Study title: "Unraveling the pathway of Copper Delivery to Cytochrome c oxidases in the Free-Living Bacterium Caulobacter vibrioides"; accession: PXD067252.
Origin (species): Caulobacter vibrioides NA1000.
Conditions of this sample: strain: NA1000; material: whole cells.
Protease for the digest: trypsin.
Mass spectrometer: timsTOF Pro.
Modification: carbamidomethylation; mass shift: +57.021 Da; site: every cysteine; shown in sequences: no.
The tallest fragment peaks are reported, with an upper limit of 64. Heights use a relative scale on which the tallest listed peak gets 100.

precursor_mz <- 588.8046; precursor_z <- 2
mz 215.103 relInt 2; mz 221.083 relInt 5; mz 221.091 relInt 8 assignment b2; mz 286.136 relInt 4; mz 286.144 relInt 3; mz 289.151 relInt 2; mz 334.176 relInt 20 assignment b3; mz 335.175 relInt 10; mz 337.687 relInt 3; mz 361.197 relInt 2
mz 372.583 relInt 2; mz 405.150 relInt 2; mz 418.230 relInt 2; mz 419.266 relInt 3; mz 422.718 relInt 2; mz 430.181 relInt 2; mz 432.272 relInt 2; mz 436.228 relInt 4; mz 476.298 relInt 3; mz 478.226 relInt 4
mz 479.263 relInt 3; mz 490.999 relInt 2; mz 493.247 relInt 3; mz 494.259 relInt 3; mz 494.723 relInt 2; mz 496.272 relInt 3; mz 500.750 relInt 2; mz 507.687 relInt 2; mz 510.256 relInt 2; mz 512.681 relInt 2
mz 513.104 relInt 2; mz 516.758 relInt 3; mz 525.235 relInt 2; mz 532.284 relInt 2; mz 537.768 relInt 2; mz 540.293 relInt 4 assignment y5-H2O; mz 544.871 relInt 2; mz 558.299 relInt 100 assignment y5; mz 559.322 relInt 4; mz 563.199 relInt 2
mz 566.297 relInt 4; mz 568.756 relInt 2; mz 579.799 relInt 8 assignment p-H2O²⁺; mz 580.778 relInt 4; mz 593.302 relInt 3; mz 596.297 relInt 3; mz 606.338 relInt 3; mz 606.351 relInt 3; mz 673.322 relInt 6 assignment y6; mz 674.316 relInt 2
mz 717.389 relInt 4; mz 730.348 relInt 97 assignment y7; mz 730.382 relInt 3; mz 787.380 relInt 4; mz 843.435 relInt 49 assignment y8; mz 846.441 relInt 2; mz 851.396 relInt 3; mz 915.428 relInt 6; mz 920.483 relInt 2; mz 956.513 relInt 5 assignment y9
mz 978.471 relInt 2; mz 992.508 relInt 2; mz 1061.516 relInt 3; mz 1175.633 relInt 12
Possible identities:
1) GYILGDPTQGR - 99%
Mods: none; Calculated monoisotopic mass: 1175.5935 Da; Precursor mass error: +1.0 ppm; Share of listed intensity explained: 64%; Source protein: Photosystem II stability/assembly factor-like protein (CCNA_00534, A0A0H3C720); Residues: 139-149; Organism: Caulobacter vibrioides; Measured neutral mass: 1175.595 Da